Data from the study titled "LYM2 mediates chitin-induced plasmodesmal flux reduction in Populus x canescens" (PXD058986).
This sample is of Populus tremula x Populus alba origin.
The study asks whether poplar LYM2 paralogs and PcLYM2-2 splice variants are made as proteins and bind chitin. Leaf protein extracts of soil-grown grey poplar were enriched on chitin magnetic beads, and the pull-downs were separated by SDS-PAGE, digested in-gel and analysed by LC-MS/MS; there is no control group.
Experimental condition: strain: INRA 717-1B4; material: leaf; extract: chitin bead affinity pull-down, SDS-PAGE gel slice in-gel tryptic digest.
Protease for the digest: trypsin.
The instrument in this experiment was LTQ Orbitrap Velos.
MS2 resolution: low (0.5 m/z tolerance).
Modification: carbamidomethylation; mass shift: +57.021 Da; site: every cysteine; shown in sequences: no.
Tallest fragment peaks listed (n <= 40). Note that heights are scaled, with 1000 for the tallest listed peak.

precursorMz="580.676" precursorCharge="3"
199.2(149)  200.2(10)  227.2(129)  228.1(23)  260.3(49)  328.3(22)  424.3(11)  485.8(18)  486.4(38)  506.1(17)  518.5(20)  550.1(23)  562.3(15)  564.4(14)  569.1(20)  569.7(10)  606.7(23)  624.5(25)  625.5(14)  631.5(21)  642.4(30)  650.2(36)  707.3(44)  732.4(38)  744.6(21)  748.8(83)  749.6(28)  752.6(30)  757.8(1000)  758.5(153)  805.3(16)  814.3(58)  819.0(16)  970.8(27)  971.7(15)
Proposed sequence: IITNSIKPELLEELK
Est. probability: 0.99
PTMs: none | Formula: C79H138N18O25 | Explained intensity: 78% | Cleavages seen: 9 of 14 | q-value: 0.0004 | Observed mass: 1739.006 Da
Identified fragments: 260.3 = y2+ | 631.5 = y5+ | 744.6 = y6+ | 550.1 = y9++ | 606.7 = y10++ | 650.2 = y11++ | 707.3 = y12++ | 757.8 = y13++ | 814.3 = y14++ | 227.2 = b2+ | 328.3 = b3+ | 642.4 = b6+ | 624.5 = b6-H2O+ | 752.6 = b7-H2O+ | 199.2 = a2+ | 748.8 = y13-H2O++ or y13-NH3++